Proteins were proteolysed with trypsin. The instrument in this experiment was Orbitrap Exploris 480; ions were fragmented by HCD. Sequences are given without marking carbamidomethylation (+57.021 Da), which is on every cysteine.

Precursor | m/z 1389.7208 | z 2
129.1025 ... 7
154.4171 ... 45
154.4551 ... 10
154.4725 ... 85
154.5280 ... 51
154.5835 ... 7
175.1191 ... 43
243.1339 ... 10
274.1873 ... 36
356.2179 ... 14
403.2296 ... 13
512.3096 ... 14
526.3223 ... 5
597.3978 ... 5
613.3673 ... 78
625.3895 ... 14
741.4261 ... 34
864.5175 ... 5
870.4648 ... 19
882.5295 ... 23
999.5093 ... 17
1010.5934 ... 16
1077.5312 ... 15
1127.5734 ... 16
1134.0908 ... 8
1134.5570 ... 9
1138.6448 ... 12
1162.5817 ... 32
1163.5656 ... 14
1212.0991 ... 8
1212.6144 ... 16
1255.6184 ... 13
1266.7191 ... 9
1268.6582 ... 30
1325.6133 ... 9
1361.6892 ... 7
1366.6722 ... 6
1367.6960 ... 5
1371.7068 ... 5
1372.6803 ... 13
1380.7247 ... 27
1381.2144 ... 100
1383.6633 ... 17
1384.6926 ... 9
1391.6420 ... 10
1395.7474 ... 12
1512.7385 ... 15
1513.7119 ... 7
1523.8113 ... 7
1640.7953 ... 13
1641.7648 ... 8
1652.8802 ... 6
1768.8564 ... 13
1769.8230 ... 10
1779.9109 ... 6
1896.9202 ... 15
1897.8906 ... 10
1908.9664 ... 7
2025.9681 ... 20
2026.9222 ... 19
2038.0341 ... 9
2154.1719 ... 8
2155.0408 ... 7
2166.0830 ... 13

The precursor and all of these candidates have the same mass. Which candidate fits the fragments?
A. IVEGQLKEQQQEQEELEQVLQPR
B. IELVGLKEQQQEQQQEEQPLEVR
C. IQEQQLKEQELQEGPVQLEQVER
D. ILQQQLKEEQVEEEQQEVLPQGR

B: IELVGLKEQQQEQQQEEQPLEVR. In terms of matched b and y ions, the counts are 1 for A, 33 for B, 3 for C and 2 for D.

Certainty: 0.99
Labelled peaks:
mz,ion
1381.2144,p-NH3++
613.3673,y5
175.1191,y1
274.1873,y2
741.4261,y6
1162.5817,y19++
1268.6582,y21++
1380.7247,p-H2O++
882.5295,b8
2025.9681,y16
870.4648,y7
999.5093,y8
1383.6633,y11
1010.5934,b9
1127.5734,y9
1896.9202,y15
1077.5312,y17++
1512.7385,y12
625.3895,b6
512.3096,b5
356.2179,b3
1640.7953,y13
403.2296,y3
1255.6184,y10
2166.0830,b18
1768.8564,y14
1395.7474,b12
1138.6448,b10
243.1339,b2
1266.7191,b11
2038.0341,b17
1212.0991,y20++
1523.8113,b13
1908.9664,b16
1779.9109,b15
1366.6722,y11-NH3
864.5175,b8-H2O
597.3978,a6